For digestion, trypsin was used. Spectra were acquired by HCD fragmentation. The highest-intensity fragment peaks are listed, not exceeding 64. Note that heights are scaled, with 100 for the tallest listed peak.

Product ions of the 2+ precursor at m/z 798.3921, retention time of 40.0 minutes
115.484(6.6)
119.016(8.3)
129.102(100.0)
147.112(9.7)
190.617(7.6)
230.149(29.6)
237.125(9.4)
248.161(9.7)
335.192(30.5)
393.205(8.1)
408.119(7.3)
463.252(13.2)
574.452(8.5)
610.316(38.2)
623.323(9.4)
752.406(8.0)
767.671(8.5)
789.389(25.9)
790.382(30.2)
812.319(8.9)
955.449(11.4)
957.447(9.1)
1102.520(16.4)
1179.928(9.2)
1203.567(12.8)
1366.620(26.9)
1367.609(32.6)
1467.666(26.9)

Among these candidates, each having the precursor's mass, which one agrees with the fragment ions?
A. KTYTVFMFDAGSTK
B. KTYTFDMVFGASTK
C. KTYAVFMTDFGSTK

B. Matched b and y ions: 9 for A, 11 for B and 7 for C.

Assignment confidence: high
Peak assignments:
  129.102 y1-H2O
  147.112 y1
  230.149 b2
  248.161 y2
  335.192 y3
  463.252 y5
  610.316 y6
  623.323 b5-H2O
  789.389 precursor-H2O++
  955.449 y9
  1102.520 y10
  1203.567 y11
  1366.620 y12
  1467.666 y13